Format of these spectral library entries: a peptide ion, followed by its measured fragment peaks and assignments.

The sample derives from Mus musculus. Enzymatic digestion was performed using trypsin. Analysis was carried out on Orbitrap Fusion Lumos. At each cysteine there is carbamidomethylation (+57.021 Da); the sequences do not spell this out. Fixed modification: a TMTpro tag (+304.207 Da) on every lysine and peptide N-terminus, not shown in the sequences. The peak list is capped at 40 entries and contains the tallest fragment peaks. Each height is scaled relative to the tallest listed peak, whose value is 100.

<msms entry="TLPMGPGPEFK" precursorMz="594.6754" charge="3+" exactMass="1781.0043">
<m_z>991.518 978.557 958.534 940.524 881.504 824.483 806.473 804.460 747.439 727.430 719.443 709.420 691.413 661.384 616.398 598.388 578.329 519.346 508.341 501.336 491.351 475.320 451.320 418.298 406.262 388.289 388.251 381.176 362.236 323.225 305.214 284.124 230.170 227.102 212.103 199.108 155.081 136.076 120.081 110.071</m_z>
<intensity>8 10 8 10 22 33 5 48 27 24 14 13 6 5 15 69 7 100 9 15 12 6 70 6 47 9 7 6 6 5 16 8 16 18 6 16 16 5 10 6</intensity>
<label>"" "y6" "b7" "b7-H2O" "y5" "y4" "y4-H2O" "b5" "b4" "y3" "a4" "y3-H2O" "" "" "b3" "y2" "" "b2" "" "b2-H2O" "a2" "" "y1" "" "b1" "" "" "internal PGPE" "" "" "whole tag" "internal GPE" "" "internal PE" "internal GPG" "internal PE-CO" "internal GP" "" "immonium F" ""</label>
</msms>
ID confidence: 0.99